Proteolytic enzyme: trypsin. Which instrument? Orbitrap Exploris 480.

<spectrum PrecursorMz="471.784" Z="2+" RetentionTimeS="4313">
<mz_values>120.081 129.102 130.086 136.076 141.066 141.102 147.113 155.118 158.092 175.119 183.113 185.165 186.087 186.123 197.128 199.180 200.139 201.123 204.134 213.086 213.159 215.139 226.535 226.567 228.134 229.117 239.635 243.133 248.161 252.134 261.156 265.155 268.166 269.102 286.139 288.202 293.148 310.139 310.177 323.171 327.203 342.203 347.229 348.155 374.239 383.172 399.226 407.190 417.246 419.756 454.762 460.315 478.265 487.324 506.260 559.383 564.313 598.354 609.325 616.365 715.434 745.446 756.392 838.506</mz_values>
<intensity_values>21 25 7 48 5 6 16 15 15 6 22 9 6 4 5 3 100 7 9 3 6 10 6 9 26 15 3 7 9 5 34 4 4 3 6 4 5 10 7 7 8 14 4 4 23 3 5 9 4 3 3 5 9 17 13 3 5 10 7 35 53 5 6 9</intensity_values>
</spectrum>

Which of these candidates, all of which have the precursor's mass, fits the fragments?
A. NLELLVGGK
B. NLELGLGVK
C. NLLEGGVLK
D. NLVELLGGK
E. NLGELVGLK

NLVELLGGK, option D.

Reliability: 99%
Fragment matches: y1 +K at 147.11, y2 +G at 204.13, y3 +G at 261.16, y4 +L at 374.24, y5 +L at 487.32, y6 +E at 616.37, y7 +V at 715.43, b2 +NL at 228.13, b3 +V at 327.20, y1-H2O at 129.10, y1-NH3 at 130.09, y2-H2O at 186.12, y6-H2O at 598.35, b3-NH3 at 310.18, a2 at 200.14, internal LV-CO at 185.17, internal VE-CO at 201.12, internal LV at 213.16, internal EL-CO at 215.14, internal VE at 229.12, internal EL at 243.13, internal LVE at 342.20